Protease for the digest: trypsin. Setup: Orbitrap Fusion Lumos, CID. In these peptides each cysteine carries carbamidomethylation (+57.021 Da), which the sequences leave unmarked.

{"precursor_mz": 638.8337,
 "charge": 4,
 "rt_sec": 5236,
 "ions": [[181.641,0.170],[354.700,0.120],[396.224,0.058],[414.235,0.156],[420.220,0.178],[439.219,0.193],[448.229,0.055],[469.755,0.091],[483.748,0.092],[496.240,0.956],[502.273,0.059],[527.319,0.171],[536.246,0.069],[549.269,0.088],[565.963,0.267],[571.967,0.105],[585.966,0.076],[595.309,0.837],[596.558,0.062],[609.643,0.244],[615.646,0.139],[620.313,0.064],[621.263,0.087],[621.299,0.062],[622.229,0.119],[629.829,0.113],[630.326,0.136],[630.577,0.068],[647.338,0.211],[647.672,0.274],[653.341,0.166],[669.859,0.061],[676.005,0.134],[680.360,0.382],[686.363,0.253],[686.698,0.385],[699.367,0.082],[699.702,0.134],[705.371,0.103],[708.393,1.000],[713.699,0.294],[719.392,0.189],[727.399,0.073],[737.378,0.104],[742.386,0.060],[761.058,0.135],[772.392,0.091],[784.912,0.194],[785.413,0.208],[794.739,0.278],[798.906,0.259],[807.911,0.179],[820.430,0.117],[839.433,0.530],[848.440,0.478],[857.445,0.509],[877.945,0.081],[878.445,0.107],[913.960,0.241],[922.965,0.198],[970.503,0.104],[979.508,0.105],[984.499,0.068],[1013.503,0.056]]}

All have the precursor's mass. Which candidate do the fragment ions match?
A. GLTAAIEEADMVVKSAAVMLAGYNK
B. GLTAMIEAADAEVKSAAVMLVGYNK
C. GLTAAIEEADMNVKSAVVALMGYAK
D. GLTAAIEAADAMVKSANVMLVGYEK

It's D: GLTAAIEAADAMVKSANVMLVGYEK.

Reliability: near certain, 99%
Ion assignments:
- y(6)²⁺, 354.700
- b(5)-H2O, 396.224
- b(5), 414.235
- y(7)²⁺, 420.220
- y(3), 439.219
- y(8)²⁺, 469.755
- y(4), 496.240
- b(6), 527.319
- y(5), 595.309
- y(12)²⁺, 669.859
- y(19)³⁺, 676.005
- y(6), 708.393
- y(20)³⁺, 713.699
- y(13)²⁺, 719.392
- b(8), 727.399
- y(21)³⁺, 737.378
- y(22)³⁺, 761.058
- y(14)²⁺, 784.912
- y(14)²⁺ 13C, 785.413
- y(23)³⁺, 794.739
- b(17)-H2O²⁺, 798.906
- b(17)²⁺, 807.911
- y(15)²⁺, 820.430
- y(7), 839.433
- b(18)-H2O²⁺, 848.440
- b(18)²⁺, 857.445
- y(16)²⁺, 877.945
- y(16)²⁺ 13C, 878.445
- b(19)-H2O²⁺, 913.960
- b(19)²⁺, 922.965
- b(20)-H2O²⁺, 970.503
- b(20)²⁺, 979.508
- b(11), 984.499
- y(19)²⁺, 1013.503